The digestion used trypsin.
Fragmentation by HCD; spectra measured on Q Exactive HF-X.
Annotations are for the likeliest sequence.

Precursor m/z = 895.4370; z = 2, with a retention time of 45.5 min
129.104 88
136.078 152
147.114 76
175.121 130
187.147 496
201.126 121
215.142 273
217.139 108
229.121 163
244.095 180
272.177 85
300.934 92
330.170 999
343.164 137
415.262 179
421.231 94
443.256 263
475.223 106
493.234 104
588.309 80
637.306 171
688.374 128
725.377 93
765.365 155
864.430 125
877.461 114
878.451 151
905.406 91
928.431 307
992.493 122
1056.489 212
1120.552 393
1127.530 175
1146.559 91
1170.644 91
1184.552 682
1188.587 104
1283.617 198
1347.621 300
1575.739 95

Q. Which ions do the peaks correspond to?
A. 175.121 (y1 +R) | 421.231 (y3 +VM[Oxidation]) | 637.306 (y5 +TD) | 765.365 (y6 +Q) | 928.431 (y7 +Y) | 1056.489 (y8 +Q) | 1127.530 (y9 +A) | 1184.552 (y10 +G) | 1347.621 (y11 +Y) | 1575.739 (y13 +DL) | 215.142 (b2 +TI) | 330.170 (b3 +D) | 443.256 (b4 +L) | 864.430 (y7-CH4SO) | 992.493 (y8-CH4SO) | 1120.552 (y10-CH4SO) | 1283.617 (y11-CH4SO) | 588.309 (b5-H2O) | 187.147 (a2) | 415.262 (a4) | 201.126 (int ID-CO) | 229.121 (int ID) | 136.078 (imm. Y)

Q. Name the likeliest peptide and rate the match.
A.
1. TIDLYGAQYQTDVM[Oxidation]R | 99%

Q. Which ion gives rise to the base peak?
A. You are looking at b3 at m/z 330.170, which corresponds to the first 3 residues (TID), charge 1+.